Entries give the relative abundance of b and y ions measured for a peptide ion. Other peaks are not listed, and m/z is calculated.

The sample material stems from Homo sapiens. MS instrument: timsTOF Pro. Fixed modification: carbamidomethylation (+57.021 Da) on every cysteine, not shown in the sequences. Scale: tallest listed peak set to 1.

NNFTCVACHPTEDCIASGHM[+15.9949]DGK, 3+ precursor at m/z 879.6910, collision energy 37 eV
  229.093, 0.335 [b2]
  319.161, 0.297 [y3]
  376.162, 0.513 [b3]
  466.197, 0.158 [y4]
  466.219, 1.000 [y9^2]
  477.209, 0.766 [b4]
  546.234, 0.538 [y10^2]
  603.255, 0.285 [y5]
  637.240, 0.677 [b5]
  660.277, 0.544 [y6]
  736.308, 0.481 [b6]
  747.309, 0.329 [y7]
  767.319, 0.595 [y14^2]
  773.806, 0.171 [b13^2]
  807.345, 0.177 [b7]
  818.346, 0.070 [y8]
  835.849, 0.291 [y15^2]
  915.864, 0.335 [y16^2]
  931.430, 0.399 [y9]
  951.382, 0.139 [y17^2]
  967.376, 0.063 [b8]
  1000.917, 0.443 [y18^2]
  1080.932, 0.335 [y19^2]
  1086.438, 0.696 [b19^2]
  1091.461, 0.184 [y10]
  1104.435, 0.215 [b9]
  1131.456, 0.323 [y20^2]
  1204.990, 0.304 [y21^2]
  1206.488, 0.374 [y11]

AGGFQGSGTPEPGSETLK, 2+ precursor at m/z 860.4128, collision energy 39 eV
  260.197, 0.120 [y2]
  333.156, 0.222 [b4]
  361.245, 0.147 [y3]
  461.214, 0.271 [b5]
  490.287, 0.246 [y4]
  518.236, 0.360 [b6]
  577.319, 0.021 [y5]
  605.268, 0.238 [b7]
  634.341, 0.041 [y6]
  662.289, 0.257 [b8]
  731.393, 1.000 [y7]
  763.337, 0.427 [b9]
  860.390, 0.116 [b10]
  860.436, 0.176 [y8]
  957.489, 0.538 [y9]
  989.432, 0.271 [b11]
  1058.536, 0.161 [y10]
  1115.558, 0.267 [y11]
  1143.506, 0.056 [b13]
  1202.590, 0.180 [y12]
  1230.539, 0.060 [b14]
  1259.611, 0.141 [y13]
  1387.670, 0.110 [y14]
  1460.629, 0.021 [b16]

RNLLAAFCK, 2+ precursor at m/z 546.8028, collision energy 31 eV
  307.143, 0.732 [y2]
  384.235, 0.302 [b3]
  454.212, 0.372 [y3]
  497.319, 0.465 [b4]
  525.249, 0.791 [y4]
  568.357, 0.628 [b5]
  639.394, 0.884 [b6]
  709.370, 0.698 [y6]
  786.462, 0.442 [b7]
  936.497, 1.000 [y8]

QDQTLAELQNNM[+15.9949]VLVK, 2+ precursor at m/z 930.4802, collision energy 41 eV
  244.093, 0.672 [b2]
  359.265, 0.343 [y3]
  372.151, 0.328 [b3]
  458.334, 0.440 [y4]
  473.199, 1.000 [b4]
  586.283, 0.687 [b5]
  605.369, 0.269 [y5]
  657.320, 0.403 [b6]
  719.412, 0.306 [y6]
  786.363, 0.381 [b7]
  833.455, 0.582 [y7]
  899.447, 0.440 [b8]
  961.514, 0.373 [y8]
  1027.505, 0.463 [b9]
  1074.598, 0.336 [y9]
  1203.640, 0.336 [y10]
  1274.677, 0.343 [y11]
  1387.761, 0.381 [y12]
  1488.809, 0.075 [y13]